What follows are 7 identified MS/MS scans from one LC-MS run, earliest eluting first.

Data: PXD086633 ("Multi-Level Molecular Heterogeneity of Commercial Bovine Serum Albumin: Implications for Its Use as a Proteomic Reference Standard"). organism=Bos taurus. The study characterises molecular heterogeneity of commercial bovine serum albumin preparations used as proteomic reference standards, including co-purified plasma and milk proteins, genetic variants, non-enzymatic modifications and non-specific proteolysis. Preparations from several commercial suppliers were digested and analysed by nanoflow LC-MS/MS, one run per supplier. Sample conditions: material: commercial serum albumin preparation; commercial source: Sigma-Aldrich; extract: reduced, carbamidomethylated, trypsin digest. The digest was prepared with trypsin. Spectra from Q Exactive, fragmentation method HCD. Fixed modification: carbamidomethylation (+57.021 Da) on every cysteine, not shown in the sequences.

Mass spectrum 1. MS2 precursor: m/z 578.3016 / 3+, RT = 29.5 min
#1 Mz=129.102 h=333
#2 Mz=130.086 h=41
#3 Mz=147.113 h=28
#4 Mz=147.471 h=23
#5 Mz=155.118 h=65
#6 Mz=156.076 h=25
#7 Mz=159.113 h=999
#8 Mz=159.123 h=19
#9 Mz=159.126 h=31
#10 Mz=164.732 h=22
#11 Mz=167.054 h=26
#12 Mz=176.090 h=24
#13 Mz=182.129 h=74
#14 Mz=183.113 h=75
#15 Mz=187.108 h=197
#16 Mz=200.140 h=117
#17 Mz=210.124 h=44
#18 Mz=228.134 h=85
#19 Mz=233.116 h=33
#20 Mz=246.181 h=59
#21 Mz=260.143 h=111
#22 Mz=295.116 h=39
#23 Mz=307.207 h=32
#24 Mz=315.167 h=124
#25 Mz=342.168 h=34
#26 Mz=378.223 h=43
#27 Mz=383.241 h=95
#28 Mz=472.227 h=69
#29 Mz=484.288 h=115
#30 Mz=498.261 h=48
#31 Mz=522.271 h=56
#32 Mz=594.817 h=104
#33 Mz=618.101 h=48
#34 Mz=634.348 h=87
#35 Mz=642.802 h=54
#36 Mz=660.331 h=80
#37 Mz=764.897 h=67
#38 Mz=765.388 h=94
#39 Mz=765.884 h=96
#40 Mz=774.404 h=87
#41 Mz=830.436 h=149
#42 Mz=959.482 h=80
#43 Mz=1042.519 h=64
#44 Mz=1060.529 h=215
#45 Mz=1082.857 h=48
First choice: SVQVMKTEGSTTTHVK
Confidence in the match: secure, 99%
Backbone bonds with an ion: 11 of 15
Observed mass: 1731.883 Da
Annotated peaks:
  129.102 y1-H2O
  130.086 y1-NH3
  147.113 y1
  159.113 a2
  187.108 b2
  200.140 internal VQ-CO
  228.134 internal VQ
  246.181 y2
  260.143 internal MK
  315.167 b3
  383.241 y3
  472.227 b9-NH3 2+
  484.288 y4
  594.817 y11 2+
  660.331 y12 2+
  764.897 y14-H2O 2+
  765.388 y14-NH3 2+
  765.884 y14-NH3 2+ isotope
  830.436 y8
  959.482 y9
  1042.519 y10-H2O
  1060.529 y10

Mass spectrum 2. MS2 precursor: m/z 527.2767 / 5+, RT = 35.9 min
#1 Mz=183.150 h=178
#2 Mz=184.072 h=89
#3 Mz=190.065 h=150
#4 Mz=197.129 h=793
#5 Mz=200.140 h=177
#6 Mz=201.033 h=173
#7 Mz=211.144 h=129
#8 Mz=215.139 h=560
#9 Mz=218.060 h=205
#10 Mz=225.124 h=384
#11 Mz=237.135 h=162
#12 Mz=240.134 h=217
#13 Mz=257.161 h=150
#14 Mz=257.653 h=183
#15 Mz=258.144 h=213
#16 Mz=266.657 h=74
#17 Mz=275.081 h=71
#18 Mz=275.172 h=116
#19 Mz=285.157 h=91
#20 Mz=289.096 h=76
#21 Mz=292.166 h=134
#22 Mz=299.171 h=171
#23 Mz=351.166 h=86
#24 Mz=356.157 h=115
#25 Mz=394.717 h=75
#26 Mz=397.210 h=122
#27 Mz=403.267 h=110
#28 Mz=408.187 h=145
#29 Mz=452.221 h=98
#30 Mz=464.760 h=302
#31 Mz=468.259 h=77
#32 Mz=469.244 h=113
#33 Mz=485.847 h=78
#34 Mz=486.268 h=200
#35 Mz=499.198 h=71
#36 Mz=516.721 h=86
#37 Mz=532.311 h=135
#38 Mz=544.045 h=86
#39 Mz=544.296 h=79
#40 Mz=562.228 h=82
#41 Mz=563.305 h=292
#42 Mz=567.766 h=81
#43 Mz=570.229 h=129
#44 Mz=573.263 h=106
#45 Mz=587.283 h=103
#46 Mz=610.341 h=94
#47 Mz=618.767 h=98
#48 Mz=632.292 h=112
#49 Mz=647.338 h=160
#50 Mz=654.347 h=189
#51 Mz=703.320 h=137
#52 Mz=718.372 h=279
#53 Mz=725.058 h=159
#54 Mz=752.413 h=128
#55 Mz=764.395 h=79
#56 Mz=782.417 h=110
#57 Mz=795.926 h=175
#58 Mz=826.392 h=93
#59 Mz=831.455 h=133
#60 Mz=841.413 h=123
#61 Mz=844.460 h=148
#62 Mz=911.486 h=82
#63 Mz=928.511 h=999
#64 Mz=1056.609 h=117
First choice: ELGCGAAKGTPSGNLYKPLADEKQK
Confidence in the match: secure, 99%
Backbone bonds with an ion: 13 of 24
Observed mass: 2631.347 Da
Annotated peaks:
  183.150 internal PL-CO
  190.065 internal GC-CO
  200.140 internal AK
  211.144 internal PL
  215.139 a2
  218.060 internal GC
  225.124 b2-H2O
  257.161 y2-H2O
  257.653 y4-H2O 2+
  258.144 y2-NH3
  266.657 y4 2+
  275.081 internal GCG
  275.172 y2
  285.157 internal GNL
  289.096 internal CGA
  292.166 internal YK
  356.157 internal PSGN
  397.210 internal PLAD
  403.267 y3
  464.760 y8 2+
  469.244 internal PSGNL
  499.198 b5-H2O
  532.311 y4
  563.305 y15 3+
  570.229 b6-H2O
  610.341 y10 2+
  647.338 y5
  654.347 internal PLADEK
  718.372 y6
  725.058 y21 3+
  752.413 y13 2+
  795.926 y14 2+
  826.392 b9-H2O
  831.455 y7
  844.460 y15 2+
  911.486 y8-NH3
  928.511 y8
  1056.609 y9

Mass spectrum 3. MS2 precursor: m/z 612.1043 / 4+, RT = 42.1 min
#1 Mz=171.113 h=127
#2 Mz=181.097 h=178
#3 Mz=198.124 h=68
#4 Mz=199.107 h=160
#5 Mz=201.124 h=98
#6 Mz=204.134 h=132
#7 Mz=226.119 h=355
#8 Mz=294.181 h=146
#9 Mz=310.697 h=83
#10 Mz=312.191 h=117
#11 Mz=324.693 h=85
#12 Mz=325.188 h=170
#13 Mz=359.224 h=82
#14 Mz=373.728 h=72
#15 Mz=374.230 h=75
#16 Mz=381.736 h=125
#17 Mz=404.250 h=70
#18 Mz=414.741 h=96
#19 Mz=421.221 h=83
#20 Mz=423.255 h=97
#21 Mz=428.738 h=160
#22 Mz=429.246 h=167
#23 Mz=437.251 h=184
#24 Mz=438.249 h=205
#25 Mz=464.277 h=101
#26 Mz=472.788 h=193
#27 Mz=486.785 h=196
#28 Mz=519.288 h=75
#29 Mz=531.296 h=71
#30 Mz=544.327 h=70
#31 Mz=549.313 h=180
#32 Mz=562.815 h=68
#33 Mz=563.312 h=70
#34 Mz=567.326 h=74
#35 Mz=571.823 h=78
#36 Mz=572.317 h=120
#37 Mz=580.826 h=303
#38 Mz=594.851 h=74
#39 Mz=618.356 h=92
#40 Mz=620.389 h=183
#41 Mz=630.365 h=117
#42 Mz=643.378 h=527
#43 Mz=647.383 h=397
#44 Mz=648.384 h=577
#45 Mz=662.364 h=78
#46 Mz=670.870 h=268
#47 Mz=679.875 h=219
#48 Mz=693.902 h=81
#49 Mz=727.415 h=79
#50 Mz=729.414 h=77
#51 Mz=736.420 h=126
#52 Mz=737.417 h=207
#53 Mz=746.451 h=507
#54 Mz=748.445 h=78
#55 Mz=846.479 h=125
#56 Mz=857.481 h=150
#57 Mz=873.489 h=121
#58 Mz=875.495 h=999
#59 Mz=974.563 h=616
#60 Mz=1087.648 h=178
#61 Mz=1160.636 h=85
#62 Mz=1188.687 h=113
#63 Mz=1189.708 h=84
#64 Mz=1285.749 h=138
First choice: YTRKVPQVSTPTLVEVSRSLGK
Confidence in the match: secure, 99%
Backbone bonds with an ion: 15 of 21
Observed mass: 2444.388 Da
Annotated peaks:
  171.113 internal LG
  181.097 internal TP-H2O
  198.124 internal PQ-CO
  199.107 internal TP
  201.124 internal SL
  204.134 y2
  226.119 internal PQ
  294.181 internal PTL-H2O
  312.191 internal PTL
  324.693 b5 2+
  325.188 internal VPQ
  373.728 y7 2+
  404.250 y4
  421.221 b3
  428.738 b7-NH3 2+
  437.251 b7 2+
  438.249 y8 2+
  486.785 b8 2+
  544.327 y10 2+
  549.313 b4
  571.823 b10-H2O 2+
  572.317 b10-NH3 2+
  580.826 b10 2+
  594.851 y11 2+
  620.389 a5
  630.365 b5-H2O
  643.378 y12 2+
  647.383 y6
  648.384 b5
  670.870 b12-H2O 2+
  679.875 b12 2+
  693.902 y13 2+
  736.420 b13 2+
  737.417 y14 2+
  746.451 y7
  857.481 y8-H2O
  873.489 b7
  875.495 y8
  974.563 y9
  1087.648 y10
  1160.636 b10
  1188.687 y11
  1285.749 y12

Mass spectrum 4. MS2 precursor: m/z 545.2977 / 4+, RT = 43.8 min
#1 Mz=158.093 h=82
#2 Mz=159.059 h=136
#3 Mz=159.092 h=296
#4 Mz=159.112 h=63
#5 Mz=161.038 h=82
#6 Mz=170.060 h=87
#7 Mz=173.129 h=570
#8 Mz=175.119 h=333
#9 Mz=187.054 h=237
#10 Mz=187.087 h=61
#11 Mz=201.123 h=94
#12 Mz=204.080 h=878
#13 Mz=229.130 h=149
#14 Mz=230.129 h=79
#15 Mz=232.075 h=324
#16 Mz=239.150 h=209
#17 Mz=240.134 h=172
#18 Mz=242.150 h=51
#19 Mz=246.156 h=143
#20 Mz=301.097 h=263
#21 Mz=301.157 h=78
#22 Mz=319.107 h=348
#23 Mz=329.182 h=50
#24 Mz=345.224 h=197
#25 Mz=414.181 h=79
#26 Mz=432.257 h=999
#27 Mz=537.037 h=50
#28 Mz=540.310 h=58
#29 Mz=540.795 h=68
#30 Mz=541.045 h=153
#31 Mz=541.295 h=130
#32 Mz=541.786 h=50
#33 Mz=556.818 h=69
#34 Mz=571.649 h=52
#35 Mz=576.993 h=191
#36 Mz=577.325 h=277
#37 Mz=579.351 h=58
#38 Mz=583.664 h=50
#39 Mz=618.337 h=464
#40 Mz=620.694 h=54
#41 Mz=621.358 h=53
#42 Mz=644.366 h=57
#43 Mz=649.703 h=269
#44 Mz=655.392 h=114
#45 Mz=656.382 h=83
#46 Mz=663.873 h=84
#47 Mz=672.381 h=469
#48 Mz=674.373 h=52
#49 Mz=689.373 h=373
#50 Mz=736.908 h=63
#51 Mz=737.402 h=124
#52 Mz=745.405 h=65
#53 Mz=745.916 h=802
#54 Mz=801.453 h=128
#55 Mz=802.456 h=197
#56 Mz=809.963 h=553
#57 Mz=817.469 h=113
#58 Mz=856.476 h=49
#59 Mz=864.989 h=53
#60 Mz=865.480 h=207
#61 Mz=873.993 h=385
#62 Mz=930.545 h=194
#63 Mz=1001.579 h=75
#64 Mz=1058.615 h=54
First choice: CASIQKFGERALKAWSVAR
Confidence in the match: secure, 99%
Backbone bonds with an ion: 15 of 18
Observed mass: 2177.162 Da
Annotated peaks:
  158.093 y1-NH3
  159.092 imm. W
  173.129 internal SI-CO
  175.119 y1
  201.123 internal SI
  204.080 a2
  229.130 y2-NH3
  232.075 b2
  242.150 internal IQ
  246.156 y2
  301.097 b3-H2O
  301.157 y5-NH3 2+
  319.107 b3
  329.182 internal SIQ
  345.224 y3
  414.181 b4-H2O
  432.257 y4
  540.310 y14 3+
  540.795 precursor-H2O 4+
  541.045 precursor-NH3 4+
  541.295 precursor-NH3 4+ isotope
  579.351 y10 2+
  618.337 y5
  620.694 y16 3+
  649.703 y17 3+
  663.873 y12-NH3 2+
  672.381 y12 2+
  689.373 y6
  736.908 y13-H2O 2+
  737.402 y13-NH3 2+
  745.405 b13 2+
  745.916 y13 2+
  801.453 y14-NH3 2+
  809.963 y14 2+
  817.469 y7
  864.989 y15-H2O 2+
  865.480 y15-NH3 2+
  873.993 y15 2+
  930.545 y8

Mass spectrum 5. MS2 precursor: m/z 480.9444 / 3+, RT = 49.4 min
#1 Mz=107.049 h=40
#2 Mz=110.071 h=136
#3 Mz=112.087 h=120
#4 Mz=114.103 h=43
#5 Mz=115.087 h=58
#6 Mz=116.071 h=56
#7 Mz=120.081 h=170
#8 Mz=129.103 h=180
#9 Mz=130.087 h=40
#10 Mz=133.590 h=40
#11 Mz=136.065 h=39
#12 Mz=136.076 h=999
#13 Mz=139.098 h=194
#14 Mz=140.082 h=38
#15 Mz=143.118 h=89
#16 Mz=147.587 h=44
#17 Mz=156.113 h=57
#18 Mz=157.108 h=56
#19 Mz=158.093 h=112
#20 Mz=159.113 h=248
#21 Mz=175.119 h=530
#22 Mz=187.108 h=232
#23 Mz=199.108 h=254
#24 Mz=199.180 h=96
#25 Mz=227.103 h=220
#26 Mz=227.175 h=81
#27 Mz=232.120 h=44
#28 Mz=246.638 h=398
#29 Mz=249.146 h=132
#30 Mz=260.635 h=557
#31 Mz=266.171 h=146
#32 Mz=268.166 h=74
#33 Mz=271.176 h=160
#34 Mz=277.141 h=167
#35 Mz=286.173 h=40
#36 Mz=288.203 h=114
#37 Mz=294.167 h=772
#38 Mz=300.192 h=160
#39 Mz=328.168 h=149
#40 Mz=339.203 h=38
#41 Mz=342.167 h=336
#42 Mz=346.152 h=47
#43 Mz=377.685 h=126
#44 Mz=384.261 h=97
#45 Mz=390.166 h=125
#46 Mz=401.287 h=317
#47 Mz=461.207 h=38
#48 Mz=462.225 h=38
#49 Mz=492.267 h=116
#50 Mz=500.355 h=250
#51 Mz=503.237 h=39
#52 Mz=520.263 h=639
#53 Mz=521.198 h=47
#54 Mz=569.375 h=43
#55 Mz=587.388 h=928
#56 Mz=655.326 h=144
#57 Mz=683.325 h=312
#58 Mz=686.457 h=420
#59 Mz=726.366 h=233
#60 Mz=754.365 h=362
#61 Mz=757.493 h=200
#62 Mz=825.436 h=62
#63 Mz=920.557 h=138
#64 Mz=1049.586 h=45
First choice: RHPEYAVSVLLR with an M+1 precursor
Confidence in the match: probable, 90%
Backbone bonds with an ion: 9 of 11
Observed mass: 1439.811 Da (M+1 peak)
Annotated peaks:
  110.071 imm. H
  112.087 imm. R-NH3
  136.076 imm. Y
  147.587 b2 2+
  157.108 y1-H2O
  158.093 y1-NH3
  175.119 y1
  187.108 b3-H2O 2+
  199.108 internal PE-CO
  199.180 internal LL-CO
  227.103 internal PE
  227.175 internal LL
  260.635 b4 2+
  266.171 a2
  271.176 y2-NH3
  277.141 b2-NH3
  288.203 y2
  294.167 b2
  300.192 internal SVL
  342.167 b5 2+
  377.685 b6 2+
  384.261 y3-NH3
  390.166 internal PEY
  401.287 y3
  461.207 internal PEYA
  462.225 b8-NH3 2+
  492.267 a4
  500.355 y4
  503.237 b4-NH3
  520.263 b4
  569.375 y5-H2O
  587.388 y5
  683.325 b5
  686.457 y6
  726.366 a6
  754.365 b6
  757.493 y7
  920.557 y8

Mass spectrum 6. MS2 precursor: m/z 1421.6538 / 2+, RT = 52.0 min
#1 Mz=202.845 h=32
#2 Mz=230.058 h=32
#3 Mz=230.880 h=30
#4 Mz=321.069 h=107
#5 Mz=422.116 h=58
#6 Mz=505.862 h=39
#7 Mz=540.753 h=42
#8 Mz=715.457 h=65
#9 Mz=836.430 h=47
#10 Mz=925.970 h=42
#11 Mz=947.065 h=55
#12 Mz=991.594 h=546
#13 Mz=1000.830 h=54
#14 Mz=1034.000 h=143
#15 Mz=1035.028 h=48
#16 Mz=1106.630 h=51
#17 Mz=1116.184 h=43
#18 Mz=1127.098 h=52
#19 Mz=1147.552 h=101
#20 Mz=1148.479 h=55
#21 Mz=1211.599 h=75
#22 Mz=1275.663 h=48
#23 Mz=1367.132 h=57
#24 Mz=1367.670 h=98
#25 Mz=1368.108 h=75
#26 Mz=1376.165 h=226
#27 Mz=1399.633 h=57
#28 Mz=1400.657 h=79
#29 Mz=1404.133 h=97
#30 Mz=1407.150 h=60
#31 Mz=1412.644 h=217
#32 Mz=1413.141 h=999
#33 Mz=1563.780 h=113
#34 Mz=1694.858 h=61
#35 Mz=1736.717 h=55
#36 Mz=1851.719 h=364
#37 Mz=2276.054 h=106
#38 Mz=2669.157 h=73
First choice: CCTKPESERMPCAEDYLSLILNR
Confidence in the match: probable, 90%
Backbone bonds with an ion: 9 of 22
Observed mass: 2841.293 Da
Annotated peaks:
  321.069 b2
  422.116 b3
  715.457 y6
  925.970 y15 2+
  991.594 y8
  1034.000 y17 2+
  1106.630 y9
  1148.479 b9
  1412.644 precursor-H2O 2+
  1413.141 precursor-NH3 2+
  1563.780 y13
  1736.717 b14
  1851.719 b15
  2276.054 y19-NH3

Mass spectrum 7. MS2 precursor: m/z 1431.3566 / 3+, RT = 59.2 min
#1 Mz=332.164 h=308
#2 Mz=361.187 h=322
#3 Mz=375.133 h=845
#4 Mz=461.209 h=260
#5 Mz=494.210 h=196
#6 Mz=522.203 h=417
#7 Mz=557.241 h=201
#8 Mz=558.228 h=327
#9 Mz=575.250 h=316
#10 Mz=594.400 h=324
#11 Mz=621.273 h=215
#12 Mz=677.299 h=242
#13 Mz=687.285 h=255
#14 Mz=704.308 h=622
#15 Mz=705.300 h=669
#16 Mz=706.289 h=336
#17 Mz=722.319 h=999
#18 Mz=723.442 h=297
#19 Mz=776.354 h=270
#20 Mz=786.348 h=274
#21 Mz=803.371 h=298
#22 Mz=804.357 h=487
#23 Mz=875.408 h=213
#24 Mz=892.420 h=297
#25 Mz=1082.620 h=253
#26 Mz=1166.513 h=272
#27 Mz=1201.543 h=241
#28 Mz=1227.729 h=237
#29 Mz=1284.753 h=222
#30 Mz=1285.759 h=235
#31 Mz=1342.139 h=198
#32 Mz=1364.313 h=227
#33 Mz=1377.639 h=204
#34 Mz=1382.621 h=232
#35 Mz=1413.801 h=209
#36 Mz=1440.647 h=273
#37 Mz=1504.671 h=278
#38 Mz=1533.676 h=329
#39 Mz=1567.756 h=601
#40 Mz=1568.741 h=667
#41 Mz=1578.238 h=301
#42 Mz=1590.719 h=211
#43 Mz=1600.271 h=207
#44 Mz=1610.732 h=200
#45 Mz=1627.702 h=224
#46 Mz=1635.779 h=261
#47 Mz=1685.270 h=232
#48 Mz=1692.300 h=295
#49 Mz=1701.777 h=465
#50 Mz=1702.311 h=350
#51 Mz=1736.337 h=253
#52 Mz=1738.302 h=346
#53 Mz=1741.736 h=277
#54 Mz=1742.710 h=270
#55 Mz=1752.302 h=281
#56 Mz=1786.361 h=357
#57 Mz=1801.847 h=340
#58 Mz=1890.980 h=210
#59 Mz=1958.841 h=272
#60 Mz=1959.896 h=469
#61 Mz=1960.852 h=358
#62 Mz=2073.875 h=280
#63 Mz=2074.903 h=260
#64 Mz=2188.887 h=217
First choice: TVMENFVAFVDKCCAADDKEACFAVEGPKLVVSTQTALA
Confidence in the match: probable, 90%
Backbone bonds with an ion: 12 of 38
Observed mass: 4291.048 Da
Annotated peaks:
  332.164 b3
  361.187 internal NFV
  375.133 internal MEN
  461.209 b4
  522.203 internal MENF
  557.241 b5-H2O
  558.228 b5-NH3
  575.250 b5
  704.308 b6-H2O
  705.300 b6-NH3
  722.319 b6
  803.371 b7-H2O
  804.357 b7-NH3
  875.408 b8-NH3
  892.420 b8
  1201.543 b21 2+
  1227.729 y12
  1284.753 y13
  1285.759 y13 isotope
  1413.801 y14
  1504.671 b26 2+
  1568.741 y29-H2O 2+
  1692.300 y31-NH3 2+
  1736.337 y32 2+
  1890.980 y18
  1958.841 b17
  2073.875 b18